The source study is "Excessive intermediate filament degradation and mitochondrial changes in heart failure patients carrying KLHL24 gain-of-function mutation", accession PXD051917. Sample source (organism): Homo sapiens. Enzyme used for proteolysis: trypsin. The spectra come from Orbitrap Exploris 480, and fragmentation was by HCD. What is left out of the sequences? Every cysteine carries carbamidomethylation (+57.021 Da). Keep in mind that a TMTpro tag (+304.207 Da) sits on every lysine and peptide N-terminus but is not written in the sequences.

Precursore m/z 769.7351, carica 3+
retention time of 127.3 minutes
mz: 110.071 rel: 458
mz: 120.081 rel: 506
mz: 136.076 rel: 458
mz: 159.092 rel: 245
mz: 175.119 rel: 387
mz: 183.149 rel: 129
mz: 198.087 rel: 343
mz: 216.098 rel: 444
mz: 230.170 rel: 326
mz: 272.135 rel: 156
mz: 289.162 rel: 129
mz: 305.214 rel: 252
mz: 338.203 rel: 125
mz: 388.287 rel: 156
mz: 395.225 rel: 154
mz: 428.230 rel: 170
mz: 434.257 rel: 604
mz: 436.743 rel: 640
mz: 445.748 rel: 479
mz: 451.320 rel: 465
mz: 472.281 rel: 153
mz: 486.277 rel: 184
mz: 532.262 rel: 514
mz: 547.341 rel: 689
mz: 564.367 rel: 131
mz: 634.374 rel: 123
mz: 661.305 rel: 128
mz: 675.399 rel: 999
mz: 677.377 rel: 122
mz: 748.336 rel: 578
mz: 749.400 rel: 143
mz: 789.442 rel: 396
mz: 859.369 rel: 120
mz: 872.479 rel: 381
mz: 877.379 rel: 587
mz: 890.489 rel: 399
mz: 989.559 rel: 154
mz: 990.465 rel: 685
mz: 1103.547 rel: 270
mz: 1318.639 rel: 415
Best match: ELQNTVSQLLESEGWNR [99%]
Elemental formula: C93[13C]7H160N26[15N]2O34 | Calculated mass: 2306.1827 Da | Explained intensity: 64% | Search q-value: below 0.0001 | Protein's organism: Homo sapiens
Assigned peaks: y1 (175.119) | y2 (289.162) | y4 (532.262) | y5 (661.305) | y6 (748.336) | y7 (877.379) | y8 (990.465) | y9 (1103.547) | y11 (1318.639) | b1 (434.257) | b2 (547.341) | b3 (675.399) | b4 (789.442) | b5 (890.489) | b6 (989.559) | y2-NH3 (272.135) | y7-H2O (859.369) | b5-H2O (872.479) | internal-NT-H2O (198.087) | internal-NT (216.098) | Imm-W (159.092) | whole tag (305.214)